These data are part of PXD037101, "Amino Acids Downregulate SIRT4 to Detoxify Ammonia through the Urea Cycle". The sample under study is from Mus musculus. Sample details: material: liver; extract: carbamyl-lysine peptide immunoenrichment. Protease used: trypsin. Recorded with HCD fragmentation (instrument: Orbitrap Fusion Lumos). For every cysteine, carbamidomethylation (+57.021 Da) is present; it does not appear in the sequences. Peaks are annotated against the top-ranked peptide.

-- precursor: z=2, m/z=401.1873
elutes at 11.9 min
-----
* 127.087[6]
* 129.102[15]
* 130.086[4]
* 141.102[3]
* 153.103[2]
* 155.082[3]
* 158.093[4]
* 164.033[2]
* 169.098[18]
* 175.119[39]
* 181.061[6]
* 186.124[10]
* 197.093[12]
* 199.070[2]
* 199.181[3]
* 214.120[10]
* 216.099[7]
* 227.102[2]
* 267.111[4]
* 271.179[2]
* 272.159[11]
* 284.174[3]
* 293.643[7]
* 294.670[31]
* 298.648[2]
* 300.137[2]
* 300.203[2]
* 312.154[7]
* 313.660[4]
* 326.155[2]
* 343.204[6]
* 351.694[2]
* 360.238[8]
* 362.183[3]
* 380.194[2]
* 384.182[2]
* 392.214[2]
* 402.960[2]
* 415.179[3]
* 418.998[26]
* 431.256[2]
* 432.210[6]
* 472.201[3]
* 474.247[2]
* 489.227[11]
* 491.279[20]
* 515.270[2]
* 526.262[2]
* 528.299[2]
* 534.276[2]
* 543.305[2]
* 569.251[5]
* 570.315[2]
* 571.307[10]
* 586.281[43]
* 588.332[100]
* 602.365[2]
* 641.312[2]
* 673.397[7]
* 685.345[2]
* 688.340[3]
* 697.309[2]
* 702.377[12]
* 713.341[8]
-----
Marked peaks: 175.119 [y1]; 432.210 [y3]; 489.227 [y4]; 586.281 [y5]; 293.643 [y5++]; 216.099 [b2]; 158.093 [y1-NH3]; 415.179 [y3-NH3]; 472.201 [y4-NH3]; 569.251 [y5-NH3]; 697.309 [y6-NH3]; 199.070 [b2-NH3]; 380.194 [int(QPGP)]
Rank 1: SQPGPCR, probability 90%
Modifications: only the fixed ones | Elemental formula: C31H52N12O11S | Calculated monoisotopic mass: 800.3599 Da | Bond coverage: 4 of 6 | Measured neutral mass: 800.360 Da